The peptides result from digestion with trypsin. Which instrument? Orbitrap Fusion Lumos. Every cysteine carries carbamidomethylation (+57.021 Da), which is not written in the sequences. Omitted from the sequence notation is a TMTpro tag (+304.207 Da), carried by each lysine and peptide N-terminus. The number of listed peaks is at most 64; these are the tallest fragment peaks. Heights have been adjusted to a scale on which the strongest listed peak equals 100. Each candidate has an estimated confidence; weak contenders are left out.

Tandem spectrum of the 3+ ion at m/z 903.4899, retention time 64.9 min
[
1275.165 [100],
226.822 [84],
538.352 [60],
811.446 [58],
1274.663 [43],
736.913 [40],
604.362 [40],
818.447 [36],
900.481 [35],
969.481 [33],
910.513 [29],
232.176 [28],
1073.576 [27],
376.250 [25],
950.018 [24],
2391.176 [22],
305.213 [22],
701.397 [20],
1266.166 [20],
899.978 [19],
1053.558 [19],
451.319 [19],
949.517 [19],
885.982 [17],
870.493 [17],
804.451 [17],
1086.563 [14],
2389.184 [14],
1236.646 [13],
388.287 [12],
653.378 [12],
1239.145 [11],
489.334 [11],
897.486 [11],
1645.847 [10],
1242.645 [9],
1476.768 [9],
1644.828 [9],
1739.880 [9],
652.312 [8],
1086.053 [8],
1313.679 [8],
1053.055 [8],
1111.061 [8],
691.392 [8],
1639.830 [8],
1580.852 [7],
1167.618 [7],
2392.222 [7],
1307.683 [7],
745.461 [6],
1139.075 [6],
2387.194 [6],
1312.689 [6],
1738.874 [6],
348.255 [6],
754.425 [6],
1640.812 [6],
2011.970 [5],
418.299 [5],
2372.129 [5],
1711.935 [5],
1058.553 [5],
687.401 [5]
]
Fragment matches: y2 538.352, y5 811.446, b8²⁺ 736.913, b3 604.362, b9²⁺ 818.447, b10²⁺ isotope 900.481, b6 969.481, y6 910.513, y7 1073.576, b1 376.250, b11²⁺ isotope 950.018, whole tag 305.213, b7²⁺ 701.397, b10²⁺ 899.978, y13²⁺ isotope 1053.558, y1 451.319, b11²⁺ 949.517, y10²⁺ 870.493, b14²⁺ isotope 1086.563, y8 1236.646, y3 653.378, b2 489.334, p-H2O³⁺ 897.486, b14²⁺ 1086.053, y13²⁺ 1053.055, b4 691.392, y9 1307.683, a1 348.255, y4 754.425
Interpretation: ALDSYDKAYYVGTDSK - firm
Elemental formula: C104[13C]21H193N21[15N]6O38
Error: -1.8 ppm
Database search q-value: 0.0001
Stretches of unproven order: Y5-D6